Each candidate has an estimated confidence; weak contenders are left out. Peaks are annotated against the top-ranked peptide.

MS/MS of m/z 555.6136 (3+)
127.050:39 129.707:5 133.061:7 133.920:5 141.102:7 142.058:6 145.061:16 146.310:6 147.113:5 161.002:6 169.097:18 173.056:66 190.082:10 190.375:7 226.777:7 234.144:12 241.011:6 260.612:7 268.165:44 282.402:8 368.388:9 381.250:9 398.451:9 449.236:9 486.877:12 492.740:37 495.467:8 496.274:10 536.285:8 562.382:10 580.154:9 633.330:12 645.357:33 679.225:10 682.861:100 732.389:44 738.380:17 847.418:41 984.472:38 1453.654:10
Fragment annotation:
* 147.113 = y1 +K
* 234.144 = y2 +S
* 449.236 = y4 +TN
* 645.357 = y6 +PV
* 732.389 = y7 +S
* 847.418 = y8 +D
* 984.472 = y9 +H
* 492.740 = y9^2
* 682.861 = y13^2
* 173.056 = b2 +GD
* 738.380 = y14-NH3^2
* 145.061 = a2
* 141.102 = internal PA-CO
* 169.097 = internal PA
* 268.165 = internal PAV
* 381.250 = internal PAVI
Leading candidate: GDQPAVIHDSPVTNSK, near certain
Formula: C70H113N21O26; Error: +1.4 ppm; Intensity explained: 69%; Backbone bonds with an ion: 9 of 15; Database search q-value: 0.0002; Taxon: Candidatus Thiodictyon; Precursor neutral mass: 1663.819 Da; Residues the ladder does not order: G1-D2, P4-I7, P11-V12, T13-N14

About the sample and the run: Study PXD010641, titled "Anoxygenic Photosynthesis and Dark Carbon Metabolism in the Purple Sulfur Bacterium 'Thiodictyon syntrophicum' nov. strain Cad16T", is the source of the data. Taxon: Candidatus Thiodictyon syntrophicum str. Cad16. Proteins were proteolysed with trypsin. Instrument: Q Exactive (fragmentation by HCD).